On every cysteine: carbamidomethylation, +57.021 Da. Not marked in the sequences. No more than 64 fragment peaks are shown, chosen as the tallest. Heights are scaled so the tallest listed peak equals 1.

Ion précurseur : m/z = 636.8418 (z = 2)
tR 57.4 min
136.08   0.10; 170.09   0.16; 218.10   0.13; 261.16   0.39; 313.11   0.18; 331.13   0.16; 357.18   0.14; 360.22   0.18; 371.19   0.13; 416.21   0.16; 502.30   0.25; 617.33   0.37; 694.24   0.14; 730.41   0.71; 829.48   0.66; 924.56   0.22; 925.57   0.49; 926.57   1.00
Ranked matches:
- AGSDLVLDAAVGGK, 99%
Mods: none
Theoretical neutral mass: 1271.6721 Da
Error: -2.4 ppm
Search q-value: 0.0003
Protein match: Titin (Ttn, A2ASS6)
Observed mass: 1271.669 Da
Residues the ladder does not order: A1-D4, G12-K14
Annotation:
y8+ 730.41
y9+ 829.48
y3+ 261.16
y7+ 617.33
y6+ 502.30
y10-H2O+ 924.56
y4+ 360.22
b4-H2O+ 313.11
b4+ 331.13
internal DAAV 357.18
internal LDAA 371.19

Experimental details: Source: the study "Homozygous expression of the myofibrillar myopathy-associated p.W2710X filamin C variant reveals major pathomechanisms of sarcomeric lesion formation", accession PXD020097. The sample was taken from Mus musculus. The sample: material: soleus muscle fiber sarcoplasm, laser-microdissected; extract: tryptic digest. The peptides come from proteins digested with trypsin. Note that the instrument was Q Exactive.